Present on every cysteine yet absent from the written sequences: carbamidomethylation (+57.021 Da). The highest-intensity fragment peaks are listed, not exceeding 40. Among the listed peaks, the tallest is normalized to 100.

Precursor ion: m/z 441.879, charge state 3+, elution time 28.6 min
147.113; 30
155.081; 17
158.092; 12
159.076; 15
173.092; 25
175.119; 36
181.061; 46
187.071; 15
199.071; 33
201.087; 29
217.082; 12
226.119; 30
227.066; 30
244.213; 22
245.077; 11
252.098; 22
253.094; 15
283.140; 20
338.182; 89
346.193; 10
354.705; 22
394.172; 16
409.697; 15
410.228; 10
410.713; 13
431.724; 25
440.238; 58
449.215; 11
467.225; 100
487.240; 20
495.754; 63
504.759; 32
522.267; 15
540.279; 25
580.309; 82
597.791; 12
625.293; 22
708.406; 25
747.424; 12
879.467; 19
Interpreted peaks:
m/z 158.09: y1-NH3
m/z 159.08: DA-CO internal
m/z 173.09: AE-CO internal
m/z 175.12: y1
m/z 187.07: DA internal
m/z 201.09: AE internal
m/z 217.08: a2
m/z 227.07: b2-H2O
m/z 245.08: b2
m/z 338.18: y2
m/z 346.19: y5-NH3 2+
m/z 354.71: y5 2+
m/z 431.72: y7-NH3 2+
m/z 440.24: y7 2+
m/z 449.22: y3-H2O
m/z 467.23: y3
m/z 495.75: y8-H2O 2+
m/z 504.76: y8 2+
m/z 540.28: y9 2+
m/z 580.31: y4
m/z 597.79: y10 2+
m/z 708.41: y5
m/z 879.47: y7
Sequence: EDAEGNKIEYR (0.99)
Mods: none | Monoisotopic mass: 1322.6103 Da | Share of listed intensity explained: 68% | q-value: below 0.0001 | Taxon: Entamoeba histolytica | Order taken from the database: G5-N6

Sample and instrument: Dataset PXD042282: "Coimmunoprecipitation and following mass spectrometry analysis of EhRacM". The sample was obtained from Entamoeba histolytica HM-1:IMSS. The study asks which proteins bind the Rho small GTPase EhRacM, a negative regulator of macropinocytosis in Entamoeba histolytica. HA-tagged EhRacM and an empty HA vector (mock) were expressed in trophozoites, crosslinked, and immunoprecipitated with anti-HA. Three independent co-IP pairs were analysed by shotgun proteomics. The sample: strain: HM-1:IMSS; material: trophozoites; genotype: HA-EhRacM overexpression; treatment: DSP crosslinking; medium: BIS medium; extract: anti-HA co-immunoprecipitation eluate. The proteins had been digested by trypsin. The peptides were measured on Orbitrap Fusion Lumos.